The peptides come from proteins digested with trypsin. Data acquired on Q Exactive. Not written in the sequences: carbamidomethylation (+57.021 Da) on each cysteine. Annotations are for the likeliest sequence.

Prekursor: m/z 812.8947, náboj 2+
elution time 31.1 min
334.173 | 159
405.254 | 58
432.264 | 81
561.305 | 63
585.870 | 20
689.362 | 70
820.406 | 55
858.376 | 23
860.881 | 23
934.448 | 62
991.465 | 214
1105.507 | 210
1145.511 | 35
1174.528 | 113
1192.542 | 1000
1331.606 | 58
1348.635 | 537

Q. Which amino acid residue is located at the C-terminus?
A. The residue is arginine (R).

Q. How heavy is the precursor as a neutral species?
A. The value is 1623.775 Da, the product of (m/z − 1.00728) and 2.

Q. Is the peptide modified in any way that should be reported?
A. No, nothing to report.

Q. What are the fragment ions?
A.
m/z 432.264: y4+
m/z 561.305: y5+ +E
m/z 689.362: y6+ +Q
m/z 820.406: y7+ +M
m/z 934.448: y8+ +N
m/z 991.465: y9+ +G
m/z 1105.507: y10+ +N
m/z 1192.542: y11+ +S
m/z 1348.635: y13+ +GV
m/z 334.173: b3+ +YLG
m/z 1174.528: y11-H2O+
m/z 1331.606: y13-NH3+

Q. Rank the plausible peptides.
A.
1. YLGVSNGNMQEGSLR, near certain, 99%